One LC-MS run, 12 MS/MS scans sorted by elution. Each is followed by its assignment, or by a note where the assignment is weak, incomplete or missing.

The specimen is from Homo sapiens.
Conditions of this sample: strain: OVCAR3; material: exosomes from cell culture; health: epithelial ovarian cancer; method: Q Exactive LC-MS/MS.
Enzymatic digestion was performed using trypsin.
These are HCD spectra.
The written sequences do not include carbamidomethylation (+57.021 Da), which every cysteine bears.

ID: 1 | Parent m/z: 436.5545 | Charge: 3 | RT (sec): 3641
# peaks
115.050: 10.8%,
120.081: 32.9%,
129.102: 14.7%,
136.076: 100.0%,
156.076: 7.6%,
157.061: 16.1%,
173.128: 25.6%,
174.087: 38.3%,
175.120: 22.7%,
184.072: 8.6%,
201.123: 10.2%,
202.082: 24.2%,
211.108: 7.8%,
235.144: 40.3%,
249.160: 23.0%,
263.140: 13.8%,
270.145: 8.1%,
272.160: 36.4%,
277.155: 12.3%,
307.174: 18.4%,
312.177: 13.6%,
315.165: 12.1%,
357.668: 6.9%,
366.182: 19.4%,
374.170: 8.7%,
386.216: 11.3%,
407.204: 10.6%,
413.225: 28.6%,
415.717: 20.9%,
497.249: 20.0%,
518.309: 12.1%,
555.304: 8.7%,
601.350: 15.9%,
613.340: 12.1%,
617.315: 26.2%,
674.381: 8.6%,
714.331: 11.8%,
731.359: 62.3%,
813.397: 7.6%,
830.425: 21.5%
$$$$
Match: NSLYVNGFTHR (confident)
Ion assignments: imm(F) at 120.081; imm(Y) at 136.076; int(SL-CO) at 173.128; a2 at 174.087; y1 at 175.120; b2-H2O at 184.072; int(SL) at 201.123; b2 at 202.082; int(YV-CO) at 235.144; int(LY-CO) at 249.160; int(YV) at 263.140; int(LY) at 277.155; y2 at 312.177; b3 at 315.165; y6-NH3++ at 357.668; y6++ at 366.182; y7-NH3++ at 407.204; y3 at 413.225; y7++ at 415.717; y8++ at 497.249; y5 at 617.315; y6-NH3 at 714.331; y6 at 731.359; y7-NH3 at 813.397; y7 at 830.425

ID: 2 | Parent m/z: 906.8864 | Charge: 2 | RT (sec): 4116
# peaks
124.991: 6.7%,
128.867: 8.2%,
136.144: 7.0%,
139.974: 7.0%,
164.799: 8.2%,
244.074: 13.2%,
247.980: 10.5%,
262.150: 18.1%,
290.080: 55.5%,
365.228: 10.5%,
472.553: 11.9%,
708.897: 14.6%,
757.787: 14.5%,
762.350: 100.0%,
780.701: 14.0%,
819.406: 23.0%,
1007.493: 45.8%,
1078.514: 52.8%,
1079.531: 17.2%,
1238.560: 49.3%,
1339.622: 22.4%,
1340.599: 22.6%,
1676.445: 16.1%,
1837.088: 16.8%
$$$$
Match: [+43.0058]-MDPSTCASTGSVQWSR (fairly confident)
Ion assignments: y2 at 262.150; b2 at 290.080; y14++ at 762.350; y7 at 819.406; y9 at 1007.493; y10 at 1078.514; y11 at 1238.560; y12 at 1339.622

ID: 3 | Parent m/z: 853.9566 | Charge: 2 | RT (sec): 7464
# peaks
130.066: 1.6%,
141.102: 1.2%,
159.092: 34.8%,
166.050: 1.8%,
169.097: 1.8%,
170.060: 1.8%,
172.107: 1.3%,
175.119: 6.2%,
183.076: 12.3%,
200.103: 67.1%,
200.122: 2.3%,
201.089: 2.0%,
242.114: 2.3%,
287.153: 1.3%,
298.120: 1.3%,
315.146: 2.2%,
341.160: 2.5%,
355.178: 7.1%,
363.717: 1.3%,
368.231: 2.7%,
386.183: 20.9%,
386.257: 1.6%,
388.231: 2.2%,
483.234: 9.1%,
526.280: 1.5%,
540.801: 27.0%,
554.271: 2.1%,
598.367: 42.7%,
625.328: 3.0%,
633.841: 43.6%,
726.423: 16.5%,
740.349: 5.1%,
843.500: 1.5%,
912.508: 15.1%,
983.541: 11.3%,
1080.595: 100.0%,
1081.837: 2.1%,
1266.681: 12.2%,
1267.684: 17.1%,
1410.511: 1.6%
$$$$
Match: [+42.0106]-AKAQWPAWQPLNVR (confident)
Ion assignments: int(PA-CO) at 141.102; imm(W) at 159.092; int(PA) at 169.097; int(AQ-CO) at 172.107; y1 at 175.119; int(AQ) at 200.103; int(QW-CO) at 287.153; int(QW) at 315.146; int(WPA) at 355.178; int(AQW) at 386.183; y3 at 388.231; int(AQWP) at 483.234; y9++ at 540.801; y5 at 598.367; y10-NH3++ at 625.328; y10++ at 633.841; y6 at 726.423; y7 at 912.508; y8 at 983.541; y9 at 1080.595; y10 at 1266.681; y10 isotope at 1267.684

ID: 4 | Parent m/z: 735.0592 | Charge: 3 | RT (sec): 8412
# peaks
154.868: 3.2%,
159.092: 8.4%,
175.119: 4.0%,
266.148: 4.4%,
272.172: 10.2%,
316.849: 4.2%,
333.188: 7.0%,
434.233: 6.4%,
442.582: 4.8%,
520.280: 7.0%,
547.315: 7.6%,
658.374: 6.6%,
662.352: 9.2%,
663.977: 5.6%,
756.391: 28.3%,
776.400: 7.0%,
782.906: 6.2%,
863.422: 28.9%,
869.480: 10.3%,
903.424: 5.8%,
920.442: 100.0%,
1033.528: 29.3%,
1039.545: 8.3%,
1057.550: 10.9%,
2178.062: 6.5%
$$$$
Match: KVDQN[+0.9840]GIISTLLGSNDLTSAR (fairly confident) or KVDQ[+0.9840]NGIISTLLGSNDLTSAR (doubtful)
Ion assignments (top candidate): y1 at 175.119; y3 at 333.188; y4 at 434.233; b10-H2O++ at 520.280; y5 at 547.315; y6 at 662.352; b7 at 756.391; y7 at 776.400; y8 at 863.422; b8 at 869.480; y9-NH3 at 903.424; y9 at 920.442; y10 at 1033.528; b10-H2O at 1039.545; b10 at 1057.550

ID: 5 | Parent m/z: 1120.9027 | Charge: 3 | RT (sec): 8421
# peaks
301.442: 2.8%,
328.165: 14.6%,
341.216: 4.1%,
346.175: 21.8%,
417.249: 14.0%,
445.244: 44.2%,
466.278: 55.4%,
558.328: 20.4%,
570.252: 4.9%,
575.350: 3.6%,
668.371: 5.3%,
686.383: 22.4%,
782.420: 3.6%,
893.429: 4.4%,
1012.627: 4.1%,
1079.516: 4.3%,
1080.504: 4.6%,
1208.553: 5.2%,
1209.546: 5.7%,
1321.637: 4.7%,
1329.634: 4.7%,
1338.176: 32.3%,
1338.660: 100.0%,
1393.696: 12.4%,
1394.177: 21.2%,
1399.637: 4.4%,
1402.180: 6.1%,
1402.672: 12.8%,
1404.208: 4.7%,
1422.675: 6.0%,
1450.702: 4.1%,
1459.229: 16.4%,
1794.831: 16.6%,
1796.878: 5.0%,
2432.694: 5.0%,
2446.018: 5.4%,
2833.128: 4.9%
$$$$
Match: PTFVIQPQNTEVLVGESVTLECSATGHPPPR (fairly confident)
Ion assignments: b3-H2O at 328.165; int(VIQ) at 341.216; b3 at 346.175; a4 at 417.249; b4 at 445.244; y4 at 466.278; b5 at 558.328; int(PQNTE) at 570.252; b6-H2O at 668.371; b6 at 686.383; y10 at 1079.516; y11 at 1208.553; y11 isotope at 1209.546; y12 at 1321.637; y25-NH3++ at 1329.634; y25++ at 1338.176; y26-NH3++ at 1393.696; y26++ at 1402.180; y26++ isotope at 1402.672; y13 at 1422.675; y17 at 1794.831

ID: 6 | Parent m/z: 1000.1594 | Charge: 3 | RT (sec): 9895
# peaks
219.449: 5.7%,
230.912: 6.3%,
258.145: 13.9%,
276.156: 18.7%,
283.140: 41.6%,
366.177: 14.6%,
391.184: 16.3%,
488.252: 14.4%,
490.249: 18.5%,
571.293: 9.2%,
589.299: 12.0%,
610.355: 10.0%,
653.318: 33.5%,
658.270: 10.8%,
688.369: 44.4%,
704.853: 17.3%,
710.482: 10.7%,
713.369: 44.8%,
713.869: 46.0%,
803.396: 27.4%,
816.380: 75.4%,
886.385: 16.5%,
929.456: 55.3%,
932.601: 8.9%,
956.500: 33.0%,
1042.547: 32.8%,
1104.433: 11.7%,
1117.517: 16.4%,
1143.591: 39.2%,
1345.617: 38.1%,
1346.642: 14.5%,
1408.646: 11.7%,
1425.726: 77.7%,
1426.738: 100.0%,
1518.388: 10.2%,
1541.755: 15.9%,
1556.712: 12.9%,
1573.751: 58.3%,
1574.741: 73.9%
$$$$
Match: KMDLTVN[+0.9840]GEQLDLDPGQTLIYYVDEK (confident)
Ion assignments: y2-H2O at 258.145; y2 at 276.156; int(PGQ) at 283.140; y3 at 391.184; b4 at 488.252; y4 at 490.249; b5-H2O at 571.293; b5 at 589.299; int(PGQTLI) at 610.355; y5 at 653.318; b6 at 688.369; y12-NH3++ at 704.853; y12++ at 713.369; y12++ isotope at 713.869; b7 at 803.396; y6 at 816.380; y7 at 929.456; y8 at 1042.547; b10 at 1117.517; y9 at 1143.591; b12 at 1345.617; y12 at 1425.726; y12 isotope at 1426.738; b14-NH3 at 1556.712; b14 at 1573.751; b14 isotope at 1574.741

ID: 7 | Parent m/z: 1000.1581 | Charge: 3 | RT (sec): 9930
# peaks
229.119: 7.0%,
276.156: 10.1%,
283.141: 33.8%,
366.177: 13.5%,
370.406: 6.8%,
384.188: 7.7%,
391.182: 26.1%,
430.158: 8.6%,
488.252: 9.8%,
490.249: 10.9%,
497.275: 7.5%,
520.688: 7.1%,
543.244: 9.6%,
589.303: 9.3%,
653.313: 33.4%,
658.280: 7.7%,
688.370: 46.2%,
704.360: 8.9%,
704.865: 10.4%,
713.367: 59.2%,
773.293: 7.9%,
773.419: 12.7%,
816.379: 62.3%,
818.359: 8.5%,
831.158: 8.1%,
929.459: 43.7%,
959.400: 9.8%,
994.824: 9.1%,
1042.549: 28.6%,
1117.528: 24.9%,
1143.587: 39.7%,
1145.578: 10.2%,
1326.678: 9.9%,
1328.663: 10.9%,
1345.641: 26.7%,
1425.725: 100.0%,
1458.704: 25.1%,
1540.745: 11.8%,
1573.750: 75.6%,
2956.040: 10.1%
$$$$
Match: KMDLTVN[+0.9840]GEQLDLDPGQTLIYYVDEK (leaning) or KMDLTVNGEQ[+0.9840]LDLDPGQTLIYYVDEK (doubtful)
Ion assignments (top candidate): int(DL) at 229.119; y2 at 276.156; int(PGQ) at 283.141; int(PGQT) at 384.188; y3 at 391.182; int(N[+0.9840]GEQ) at 430.158; b4 at 488.252; y4 at 490.249; int(PGQTL) at 497.275; b5 at 589.303; y5 at 653.313; b6 at 688.370; y12-H2O++ at 704.360; y12-NH3++ at 704.865; y12++ at 713.367; y6 at 816.379; y7 at 929.459; y8 at 1042.549; b10 at 1117.528; y9 at 1143.587; y11 at 1328.663; b12 at 1345.641; y12 at 1425.725; b13 at 1458.704; y13 at 1540.745; b14 at 1573.750

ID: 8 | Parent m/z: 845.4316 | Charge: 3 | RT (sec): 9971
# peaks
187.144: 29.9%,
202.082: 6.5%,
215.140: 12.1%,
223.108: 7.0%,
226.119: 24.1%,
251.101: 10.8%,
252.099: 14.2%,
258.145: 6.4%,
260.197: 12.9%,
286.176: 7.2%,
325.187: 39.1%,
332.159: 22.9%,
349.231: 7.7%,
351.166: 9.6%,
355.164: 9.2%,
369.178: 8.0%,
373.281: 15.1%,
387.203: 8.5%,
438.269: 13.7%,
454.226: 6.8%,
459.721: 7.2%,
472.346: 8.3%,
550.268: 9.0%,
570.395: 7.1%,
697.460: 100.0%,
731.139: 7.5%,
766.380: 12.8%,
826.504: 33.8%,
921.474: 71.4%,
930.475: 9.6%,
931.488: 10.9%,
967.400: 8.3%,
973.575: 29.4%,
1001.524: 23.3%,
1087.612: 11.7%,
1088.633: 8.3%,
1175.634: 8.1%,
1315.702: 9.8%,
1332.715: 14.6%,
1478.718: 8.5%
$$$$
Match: YSVAFYSLDGVGTSNFEPQVLIK (fairly confident)
Ion assignments: y3++ at 187.144; int(SN) at 202.082; a2 at 223.108; int(PQ) at 226.119; b2 at 251.101; int(SVA) at 258.145; y2 at 260.197; int(PQV) at 325.187; b3-H2O at 332.159; y6++ at 349.231; int(EPQ) at 355.164; y3 at 373.281; int(PQVL) at 438.269; int(EPQV) at 454.226; y4 at 472.346; b5-H2O at 550.268; y6 at 697.460; y7 at 826.504; y8 at 973.575; y9 at 1087.612; y12-NH3 at 1315.702; y12 at 1332.715

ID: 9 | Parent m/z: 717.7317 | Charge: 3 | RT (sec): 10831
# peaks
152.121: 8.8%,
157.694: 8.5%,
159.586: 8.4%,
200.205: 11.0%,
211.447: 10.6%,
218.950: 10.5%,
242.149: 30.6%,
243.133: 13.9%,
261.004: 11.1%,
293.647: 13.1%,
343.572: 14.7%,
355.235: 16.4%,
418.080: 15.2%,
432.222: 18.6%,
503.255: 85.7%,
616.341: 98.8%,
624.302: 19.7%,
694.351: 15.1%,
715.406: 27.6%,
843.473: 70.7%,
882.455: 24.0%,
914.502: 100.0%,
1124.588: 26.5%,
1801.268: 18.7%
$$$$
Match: LQLN[+0.9840]GNLQLELAQVLAQER (leaning) or LQLNGN[+0.9840]LQLELAQVLAQER (doubtful) or LQLNGNLQ[+0.9840]LELAQVLAQER (doubtful)
Ion assignments (top candidate): b2 at 242.149; int(LE) at 243.133; b3 at 355.235; y3 at 432.222; y4 at 503.255; y5 at 616.341; b6-NH3 at 624.302; y6 at 715.406; y7 at 843.473; b8 at 882.455; y8 at 914.502; b10 at 1124.588

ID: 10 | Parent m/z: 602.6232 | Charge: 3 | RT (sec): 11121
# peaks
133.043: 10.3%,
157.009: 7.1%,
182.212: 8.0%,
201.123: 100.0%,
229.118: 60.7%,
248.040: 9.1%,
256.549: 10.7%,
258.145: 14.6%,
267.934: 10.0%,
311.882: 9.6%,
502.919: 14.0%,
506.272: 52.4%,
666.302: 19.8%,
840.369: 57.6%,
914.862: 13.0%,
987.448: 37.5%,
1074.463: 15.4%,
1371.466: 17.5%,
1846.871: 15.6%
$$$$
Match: DLVSGLFSFSSCPFSR (fairly confident)
Ion assignments: imm(C(cam)) at 133.043; a2 at 201.123; b2 at 229.118; int(SGL) at 258.145; y4 at 506.272; y5 at 666.302; y7 at 840.369; y8 at 987.448; y9 at 1074.463

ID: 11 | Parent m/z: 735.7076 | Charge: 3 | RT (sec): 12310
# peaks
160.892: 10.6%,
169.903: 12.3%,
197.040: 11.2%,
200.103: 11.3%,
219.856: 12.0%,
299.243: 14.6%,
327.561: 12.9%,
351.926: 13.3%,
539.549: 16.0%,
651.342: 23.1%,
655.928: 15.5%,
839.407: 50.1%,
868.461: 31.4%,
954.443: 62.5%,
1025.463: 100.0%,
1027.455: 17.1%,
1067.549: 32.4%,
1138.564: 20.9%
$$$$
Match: LPQLVDMAAQIADGMAYIER (fairly confident)
Ion assignments: int(AQ) at 200.103; y5 at 651.342; y7 at 839.407; b8 at 868.461; y8 at 954.443; y9 at 1025.463; b10 at 1067.549; y10 at 1138.564

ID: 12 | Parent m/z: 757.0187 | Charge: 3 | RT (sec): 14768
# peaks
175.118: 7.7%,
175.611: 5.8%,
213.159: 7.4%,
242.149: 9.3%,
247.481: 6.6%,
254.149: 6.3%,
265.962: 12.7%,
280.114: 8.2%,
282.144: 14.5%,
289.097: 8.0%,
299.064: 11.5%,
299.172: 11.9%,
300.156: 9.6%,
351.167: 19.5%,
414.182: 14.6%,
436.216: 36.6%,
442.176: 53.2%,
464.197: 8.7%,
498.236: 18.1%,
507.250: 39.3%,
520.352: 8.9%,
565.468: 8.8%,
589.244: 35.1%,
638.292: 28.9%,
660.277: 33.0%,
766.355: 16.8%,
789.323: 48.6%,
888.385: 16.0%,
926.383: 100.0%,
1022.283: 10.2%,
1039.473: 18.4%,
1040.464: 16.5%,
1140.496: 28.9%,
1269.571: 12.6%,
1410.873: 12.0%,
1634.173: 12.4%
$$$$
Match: [-17.0265]-QGLCFAEVLQTICQMASSSR (confident)
Ion assignments: y1 at 175.118; int(VL) at 213.159; int(LQ) at 242.149; a3 at 254.149; b3 at 282.144; int(CQ) at 289.097; int(AEV) at 300.156; a4 at 414.182; y4 at 436.216; b4 at 442.176; y5 at 507.250; b5 at 589.244; y6 at 638.292; b6 at 660.277; y7 at 766.355; b7 at 789.323; b8 at 888.385; y8 at 926.383; y9 at 1039.473; y10 at 1140.496